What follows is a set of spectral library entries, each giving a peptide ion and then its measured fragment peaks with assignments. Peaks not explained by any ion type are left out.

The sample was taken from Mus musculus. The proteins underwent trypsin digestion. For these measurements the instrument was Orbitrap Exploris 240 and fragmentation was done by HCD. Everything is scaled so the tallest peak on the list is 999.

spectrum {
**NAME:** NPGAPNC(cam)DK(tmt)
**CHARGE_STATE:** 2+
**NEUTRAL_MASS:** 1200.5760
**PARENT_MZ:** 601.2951
#m/z, Height, Ion
155.081, 123, internal-PG
184.108, 78, a2
195.076, 132, b2-NH3
212.103, 680, b2
226.118, 152, internal-PGA
230.170, 188, tag ion
251.113, 90, b3-H2O
252.098, 195, b3-NH3
269.124, 258, b3
275.080, 18, internal-NC(cam)
312.166, 41, a4
322.150, 31, b4-H2O
323.135, 146, b4-NH3
323.170, 12, internal-PGAP
340.161, 82, b4
372.133, 25, internal-PNC(cam)
376.275, 354, y1
383.191, 24, y4^2+
422.712, 16, y5-H2O^2+
423.204, 86, y5-NH3^2+
431.717, 326, y5^2+
437.213, 12, b5
467.235, 26, y6^2+
487.160, 31, internal-PNC(cam)D
491.302, 194, y2
544.273, 70, y8^2+
651.332, 317, y3
748.348, 79, y4-NH3
765.375, 310, y4
844.415, 32, y5-H2O
845.399, 44, y5-NH3
862.428, 999, y5
933.465, 94, y6
990.486, 99, y7
}
P(correct): 99%